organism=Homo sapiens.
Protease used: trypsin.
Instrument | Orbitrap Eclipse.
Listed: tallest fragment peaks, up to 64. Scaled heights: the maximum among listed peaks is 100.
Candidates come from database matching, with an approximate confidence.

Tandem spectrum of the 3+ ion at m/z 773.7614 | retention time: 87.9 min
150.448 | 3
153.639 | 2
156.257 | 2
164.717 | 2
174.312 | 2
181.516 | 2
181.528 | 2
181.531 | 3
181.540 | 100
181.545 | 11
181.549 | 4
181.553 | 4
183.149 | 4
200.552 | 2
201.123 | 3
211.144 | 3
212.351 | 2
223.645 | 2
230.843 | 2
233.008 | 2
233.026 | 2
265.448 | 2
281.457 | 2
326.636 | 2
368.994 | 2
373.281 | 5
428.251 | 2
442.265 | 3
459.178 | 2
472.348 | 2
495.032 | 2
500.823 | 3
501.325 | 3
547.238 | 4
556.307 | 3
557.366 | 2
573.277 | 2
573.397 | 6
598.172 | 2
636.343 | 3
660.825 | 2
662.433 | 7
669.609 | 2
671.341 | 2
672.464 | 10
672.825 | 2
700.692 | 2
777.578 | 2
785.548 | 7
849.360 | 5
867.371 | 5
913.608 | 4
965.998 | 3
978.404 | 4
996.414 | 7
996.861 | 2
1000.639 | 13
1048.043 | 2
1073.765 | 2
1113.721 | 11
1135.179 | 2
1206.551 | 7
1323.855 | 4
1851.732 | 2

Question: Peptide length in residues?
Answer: It contains 21 residues.

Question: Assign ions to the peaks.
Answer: 373.281 -> y3 +LLK, 472.348 -> y4 +V, 573.397 -> y5 +T, 672.464 -> y6 +V, 785.548 -> y7 +L, 913.608 -> y8 +Q, 1000.639 -> y9 +S, 500.823 -> y9^2+, 1113.721 -> y10 +I, 557.366 -> y10^2+, 1323.855 -> y12 +PI, 662.433 -> y12^2+, 867.371 -> b8, 996.414 -> b9 +E, 1206.551 -> b11 +PI, 849.360 -> b8-18, 978.404 -> b9-18, 428.251 -> internal-SQLV, 442.265 -> internal-IISQ, 501.325 -> y9^2+ iso1

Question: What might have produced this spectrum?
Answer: YATDSETVEPIISQLVTVLLK (prob. 0.99)

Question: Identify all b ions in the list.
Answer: b8, b9 and b11.